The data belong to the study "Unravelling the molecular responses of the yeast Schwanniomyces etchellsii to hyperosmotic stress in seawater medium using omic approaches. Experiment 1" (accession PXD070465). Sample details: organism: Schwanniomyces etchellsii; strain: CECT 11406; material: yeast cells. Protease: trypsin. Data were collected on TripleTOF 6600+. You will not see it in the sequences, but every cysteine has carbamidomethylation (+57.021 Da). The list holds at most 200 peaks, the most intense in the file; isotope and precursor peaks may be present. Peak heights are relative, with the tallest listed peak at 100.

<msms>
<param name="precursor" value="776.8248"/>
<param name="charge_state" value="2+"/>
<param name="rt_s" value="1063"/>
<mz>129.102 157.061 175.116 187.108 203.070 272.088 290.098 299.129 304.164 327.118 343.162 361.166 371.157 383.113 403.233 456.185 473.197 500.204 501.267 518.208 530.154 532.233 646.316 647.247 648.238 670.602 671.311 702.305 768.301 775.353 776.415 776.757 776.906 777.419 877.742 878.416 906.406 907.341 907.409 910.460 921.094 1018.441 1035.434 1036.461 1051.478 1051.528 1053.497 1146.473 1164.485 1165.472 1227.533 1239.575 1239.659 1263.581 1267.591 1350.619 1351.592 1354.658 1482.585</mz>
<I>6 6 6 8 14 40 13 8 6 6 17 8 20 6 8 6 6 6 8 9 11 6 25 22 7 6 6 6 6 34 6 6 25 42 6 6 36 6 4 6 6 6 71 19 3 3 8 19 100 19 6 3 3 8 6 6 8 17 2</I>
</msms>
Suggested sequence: SDSVEEMEENVER
Reliability: very high
Mods: none
Calculated mass: 1551.6359 Da
Intensity explained: 55%
Bond coverage: 9 of 12
Measured neutral mass: 1551.635 Da
Ion assignments:
1164.49 y9
1035.43 y8
272.09 b3-H2O
906.41 y7
646.32 y5
647.25 b6
371.16 b4-H2O
1146.47 y9-H2O
343.16 internal ENV
203.07 b2
290.10 b3
518.21 b5
187.11 internal SV
403.23 y3
907.34 b8
175.12 y1
304.16 y2
500.20 b5-H2O
768.30 precursor-NH3++
907.41 y7 13C